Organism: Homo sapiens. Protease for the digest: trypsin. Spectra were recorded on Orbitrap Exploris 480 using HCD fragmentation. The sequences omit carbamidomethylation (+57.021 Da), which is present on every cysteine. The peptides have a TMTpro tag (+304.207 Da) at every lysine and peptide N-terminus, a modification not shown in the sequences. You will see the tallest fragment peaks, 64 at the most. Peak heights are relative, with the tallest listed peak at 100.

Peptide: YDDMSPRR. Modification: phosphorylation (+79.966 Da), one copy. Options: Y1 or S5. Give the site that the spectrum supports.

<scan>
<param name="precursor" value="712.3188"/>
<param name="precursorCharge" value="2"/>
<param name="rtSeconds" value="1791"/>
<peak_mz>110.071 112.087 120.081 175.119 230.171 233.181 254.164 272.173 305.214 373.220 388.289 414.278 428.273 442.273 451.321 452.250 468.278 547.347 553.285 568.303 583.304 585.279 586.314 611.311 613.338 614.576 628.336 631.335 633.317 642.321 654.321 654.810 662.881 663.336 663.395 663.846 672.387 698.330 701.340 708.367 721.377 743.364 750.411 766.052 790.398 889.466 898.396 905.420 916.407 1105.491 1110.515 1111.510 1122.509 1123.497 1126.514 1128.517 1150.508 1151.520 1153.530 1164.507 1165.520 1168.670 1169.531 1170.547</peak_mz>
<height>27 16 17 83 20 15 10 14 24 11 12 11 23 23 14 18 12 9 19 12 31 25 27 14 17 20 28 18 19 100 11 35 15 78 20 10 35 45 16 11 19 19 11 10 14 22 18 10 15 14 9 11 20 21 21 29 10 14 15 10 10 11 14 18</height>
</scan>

The modification lies on S5, hence YDDMS(+79.97)PRR. b1 at 468.278, b2 at 583.304 and b3 at 698.330 can be matched with the modification on S5, but not with it on Y1.

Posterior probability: 98%
What each peak is: y1 175.119, parent-H3PO4++ 663.336, b3 698.330, b2 583.304, y5-H3PO4 628.336, cleaved tag 305.214, y3 428.273, y6-H3PO4 743.364, b5-H3PO4 898.396, imm. R-NH3 112.087, b1 468.278